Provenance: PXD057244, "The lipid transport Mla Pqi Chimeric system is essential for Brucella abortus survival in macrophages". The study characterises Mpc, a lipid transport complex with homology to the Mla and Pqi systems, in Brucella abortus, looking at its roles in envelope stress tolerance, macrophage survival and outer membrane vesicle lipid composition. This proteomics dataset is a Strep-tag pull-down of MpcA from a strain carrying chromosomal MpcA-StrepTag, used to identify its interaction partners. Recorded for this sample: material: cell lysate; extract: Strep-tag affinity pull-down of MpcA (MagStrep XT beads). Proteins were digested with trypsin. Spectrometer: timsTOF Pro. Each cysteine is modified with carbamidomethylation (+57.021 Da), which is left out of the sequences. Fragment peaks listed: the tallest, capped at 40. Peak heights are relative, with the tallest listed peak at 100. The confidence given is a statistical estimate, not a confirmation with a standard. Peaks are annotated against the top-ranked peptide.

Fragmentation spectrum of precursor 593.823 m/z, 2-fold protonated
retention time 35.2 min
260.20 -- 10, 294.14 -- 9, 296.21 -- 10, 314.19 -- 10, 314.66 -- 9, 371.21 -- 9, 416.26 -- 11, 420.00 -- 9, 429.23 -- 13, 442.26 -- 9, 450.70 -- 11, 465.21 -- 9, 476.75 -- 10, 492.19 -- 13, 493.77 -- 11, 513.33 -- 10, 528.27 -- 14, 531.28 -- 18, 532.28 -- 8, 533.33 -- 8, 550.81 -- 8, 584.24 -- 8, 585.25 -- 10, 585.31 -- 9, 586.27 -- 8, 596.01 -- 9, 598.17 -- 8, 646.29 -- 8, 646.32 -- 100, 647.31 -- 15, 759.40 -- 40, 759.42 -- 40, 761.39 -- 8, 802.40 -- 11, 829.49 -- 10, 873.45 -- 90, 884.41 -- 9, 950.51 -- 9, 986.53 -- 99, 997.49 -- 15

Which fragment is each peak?
416.26 -> y4, 531.28 -> y5 +D, 646.32 -> y6 +D, 759.40 -> y7 +I, 873.45 -> y8 +N, 986.53 -> y9 +I, 493.77 -> y9++, 314.66 -> y6-H2O++, 585.31 -> prec-NH3++

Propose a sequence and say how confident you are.
SIINIDDGIAR
Certainty: 99%
Competing matches: -

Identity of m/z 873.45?
That's y8 at m/z 873.45, in other words the last 8 residues (NIDDGIAR), charge 1+.